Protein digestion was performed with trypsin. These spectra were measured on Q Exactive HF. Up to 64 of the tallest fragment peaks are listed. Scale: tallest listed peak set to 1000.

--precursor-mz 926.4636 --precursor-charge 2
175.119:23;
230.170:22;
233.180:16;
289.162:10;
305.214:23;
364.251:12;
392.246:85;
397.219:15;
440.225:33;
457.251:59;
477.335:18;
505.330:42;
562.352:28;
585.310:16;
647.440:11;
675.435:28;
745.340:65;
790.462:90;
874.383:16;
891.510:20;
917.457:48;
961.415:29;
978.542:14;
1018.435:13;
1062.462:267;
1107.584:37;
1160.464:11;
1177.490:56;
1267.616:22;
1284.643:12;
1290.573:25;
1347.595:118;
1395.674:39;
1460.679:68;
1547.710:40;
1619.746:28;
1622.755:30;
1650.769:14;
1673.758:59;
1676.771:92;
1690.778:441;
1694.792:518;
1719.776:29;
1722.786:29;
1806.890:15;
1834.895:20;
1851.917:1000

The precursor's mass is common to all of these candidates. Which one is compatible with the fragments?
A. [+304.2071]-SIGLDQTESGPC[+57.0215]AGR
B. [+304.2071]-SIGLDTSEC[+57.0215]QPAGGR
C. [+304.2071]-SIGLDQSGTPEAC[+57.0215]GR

[+304.2071]-SIGLDTSEC[+57.0215]QPAGGR, candidate B. b and y ions that find a matching peak: 11 for A, 22 for B and 11 for C.

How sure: 99%
What each peak is: 1851.917 -> precursor; 1062.462 -> y10; 1347.595 -> y13; 790.462 -> b5; 392.246 -> b1; 1460.679 -> y14; 745.340 -> y7; 457.251 -> y5; 1177.490 -> y11; 917.457 -> precursor-H2O^2+; 505.330 -> b2; 1395.674 -> b10; 1107.584 -> b8; 440.225 -> y5-NH3; 961.415 -> y9; 675.435 -> b4; 562.352 -> b3; 1290.573 -> y12; 175.119 -> y1; 305.214 -> whole tag; 1267.616 -> b9; 891.510 -> b6; 477.335 -> a2; 874.383 -> y8; 585.310 -> y6; 978.542 -> b7; 364.251 -> a1; 1160.464 -> y11-NH3; 647.440 -> a4; 289.162 -> y3